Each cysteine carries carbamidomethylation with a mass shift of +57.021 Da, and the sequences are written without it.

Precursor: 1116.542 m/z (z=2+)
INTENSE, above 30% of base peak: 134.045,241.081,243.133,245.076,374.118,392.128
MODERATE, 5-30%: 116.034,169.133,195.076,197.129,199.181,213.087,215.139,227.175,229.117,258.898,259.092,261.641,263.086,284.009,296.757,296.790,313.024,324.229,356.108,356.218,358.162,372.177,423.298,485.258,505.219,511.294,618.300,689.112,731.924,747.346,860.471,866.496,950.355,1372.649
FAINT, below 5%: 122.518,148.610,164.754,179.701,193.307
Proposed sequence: LLPVGGSLEDEFDLELIEED
Chance of being right: 99%
Alternatives: none
Formula: C99H154N20O38; Theoretical neutral mass: 2231.0733 Da; Share of listed intensity explained: 81%; Cleavages seen: 11 of 19; From protein: Retroviral-like aspartic protease 1 (ASPRV1, Q53RT3); Location: 312-331; Protein's organism: Homo sapiens
Peak assignments: 116.034: y1-H2O, 134.045: y1, 169.133: internal PV-CO, 197.129: internal PV, 199.181: a2, 215.139: internal LE-CO, 227.175: b2, 229.117: internal DL, 241.081: internal EE-H2O, 243.133: internal LE, 245.076: y2-H2O, 259.092: internal EE, 263.086: y2, 324.229: b3, 356.218: internal LEL, 358.162: internal LED, 372.177: internal IEE, 374.118: y3-H2O, 392.128: y3, 423.298: b4, 485.258: internal ELIE, 505.219: y4, 618.300: y5, 747.346: y6, 866.496: b9, 1372.649: b13

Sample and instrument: Species sampled: Homo sapiens. Fragmentation was done with HCD.